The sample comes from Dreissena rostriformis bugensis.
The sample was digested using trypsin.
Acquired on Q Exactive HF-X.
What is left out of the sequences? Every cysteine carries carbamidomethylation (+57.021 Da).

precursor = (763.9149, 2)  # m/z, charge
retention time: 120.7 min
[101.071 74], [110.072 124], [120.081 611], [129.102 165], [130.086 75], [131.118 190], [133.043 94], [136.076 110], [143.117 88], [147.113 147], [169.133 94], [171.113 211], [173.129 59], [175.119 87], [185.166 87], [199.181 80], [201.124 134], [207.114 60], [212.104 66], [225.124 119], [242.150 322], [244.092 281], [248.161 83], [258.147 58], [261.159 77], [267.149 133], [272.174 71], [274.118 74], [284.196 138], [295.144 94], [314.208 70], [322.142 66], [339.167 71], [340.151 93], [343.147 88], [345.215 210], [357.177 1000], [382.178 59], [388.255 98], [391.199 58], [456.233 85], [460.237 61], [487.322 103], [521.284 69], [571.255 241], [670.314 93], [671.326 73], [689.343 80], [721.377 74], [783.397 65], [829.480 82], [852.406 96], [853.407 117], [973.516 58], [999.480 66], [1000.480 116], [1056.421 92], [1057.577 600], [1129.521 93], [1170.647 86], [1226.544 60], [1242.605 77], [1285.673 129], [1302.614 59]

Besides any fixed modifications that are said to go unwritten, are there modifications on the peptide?
No modification to report.

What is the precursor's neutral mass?
Neutral mass: 1525.815 Da; formula: (m/z − 1.00728) × 2.

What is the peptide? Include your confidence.
LQDLPMNLDVLQK (confidence 99%)

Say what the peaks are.
147.113 y1, 388.255 y3, 487.322 y4, 829.480 y7, 1057.577 y9, 1170.647 y10, 1285.673 y11, 242.150 b2, 357.177 b3, 129.102 y1-H2O, 130.086 y1-NH3, 258.147 y2-NH3, 225.124 b2-NH3, 339.167 b3-H2O, 340.151 b3-NH3, 571.255 int. PMNLD, 101.071 immonium Q

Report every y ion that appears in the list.
y1, y3, y4, y7, y9, y10 and y11.